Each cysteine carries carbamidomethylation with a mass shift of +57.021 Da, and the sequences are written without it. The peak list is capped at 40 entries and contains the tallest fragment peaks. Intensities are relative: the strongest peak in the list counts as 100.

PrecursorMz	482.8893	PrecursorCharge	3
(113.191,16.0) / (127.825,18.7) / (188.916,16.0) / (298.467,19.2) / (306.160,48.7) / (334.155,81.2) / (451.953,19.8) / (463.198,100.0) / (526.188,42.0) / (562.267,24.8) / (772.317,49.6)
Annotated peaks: {"306.160": "a2", "334.155": "b2", "463.198": "b3", "562.267": "b4", "772.317": "y7"}
Peptide call: FWEVISDEHGID
Reliability: strong, 90%
Not ruled out: none
Mods: none
Formula: C66H91N15O22
Calculated monoisotopic mass: 1445.6463 Da
Share of listed intensity explained: 70%
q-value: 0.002
Cleavage: one end was not made by the enzyme

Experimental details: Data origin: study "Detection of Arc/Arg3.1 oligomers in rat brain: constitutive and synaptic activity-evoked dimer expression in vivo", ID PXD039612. The analysed material came from Rattus norvegicus. The digestion used trypsin. Instrument: Orbitrap Exploris 480, HCD.